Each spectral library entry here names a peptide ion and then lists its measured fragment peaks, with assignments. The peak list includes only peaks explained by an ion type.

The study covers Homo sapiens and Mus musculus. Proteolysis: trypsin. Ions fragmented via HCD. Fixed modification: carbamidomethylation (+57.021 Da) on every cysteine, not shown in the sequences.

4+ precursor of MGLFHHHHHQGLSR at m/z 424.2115
110.071 = 1.000 [immonium H]
120.080 = 0.279 [immonium F]
175.118 = 0.142 [y1]
247.130 = 0.112 [internal HH-CO]
262.153 = 0.052 [y2]
275.125 = 0.320 [internal HH]
285.135 = 0.085 [internal FH]
349.190 = 0.271 [y6^2+]
415.874 = 0.191 [y10^3+]
417.721 = 0.243 [y7^2+]
432.256 = 0.285 [y4]
464.899 = 0.212 [y11^3+]
486.249 = 0.235 [y8^2+]
502.593 = 0.094 [y12^3+]
521.599 = 0.673 [y13^3+]
543.286 = 0.060 [y5-NH3]
554.779 = 0.369 [y9^2+]
560.314 = 0.342 [y5]
623.307 = 0.196 [y10^2+]
696.845 = 0.128 [y11^2+]
697.368 = 0.341 [y6]
834.431 = 0.197 [y7]
971.486 = 0.105 [y8]
Confidence: near certain, 99%